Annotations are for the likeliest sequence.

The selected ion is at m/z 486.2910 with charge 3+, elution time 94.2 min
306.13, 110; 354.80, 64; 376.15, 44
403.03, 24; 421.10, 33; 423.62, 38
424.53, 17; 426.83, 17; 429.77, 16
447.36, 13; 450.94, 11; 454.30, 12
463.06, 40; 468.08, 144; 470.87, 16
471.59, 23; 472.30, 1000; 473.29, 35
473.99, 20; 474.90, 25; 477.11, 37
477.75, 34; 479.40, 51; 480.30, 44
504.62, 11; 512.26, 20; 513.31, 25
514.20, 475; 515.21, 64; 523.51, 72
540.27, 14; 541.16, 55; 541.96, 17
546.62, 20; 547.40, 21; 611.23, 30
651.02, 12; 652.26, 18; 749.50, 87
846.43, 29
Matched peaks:
* 306.13 = b4²⁺
* 354.80 = b5²⁺
* 376.15 = y1
* 423.62 = y5²⁺
* 468.08 = b7²⁺
* 472.30 = y6²⁺
* 514.20 = b3
* 515.21 = b3+i
* 611.23 = b4
* 749.50 = y4
* 846.43 = y5
Leading candidate: [+229.1629]-NGLPPPEFK[+229.1629] [very high, 99%]
Mods: a TMT 6/10/11-plex tag on the N-terminus and a TMT 6/10/11-plex tag on K9
Share of listed intensity explained: 74%
Bonds covered: 5 of 8
Source protein: Kinesin-like protein KIF21A (Kif21a, Q9QXL2)
Location: 135-143
Species: Mus musculus
Observed mass: 1455.851 Da
Residues whose order the peaks leave open: N1-L3, P6-E7

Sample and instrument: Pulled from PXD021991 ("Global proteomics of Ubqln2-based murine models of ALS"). The study's record names Homo sapiens and Mus musculus. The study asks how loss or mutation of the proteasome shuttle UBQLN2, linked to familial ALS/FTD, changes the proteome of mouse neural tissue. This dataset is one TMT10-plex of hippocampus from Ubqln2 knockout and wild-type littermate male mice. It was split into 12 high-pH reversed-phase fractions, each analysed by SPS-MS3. Recorded for this sample: material: hippocampus; tmt channels: Ubqln2 knockout and wild type littermates mixed; method: TMT10-plex SPS-MS3, Orbitrap Fusion; fraction: 8. Protease: trypsin. Fragmentation = CID. Fragment m/z values are accurate only to about 0.5.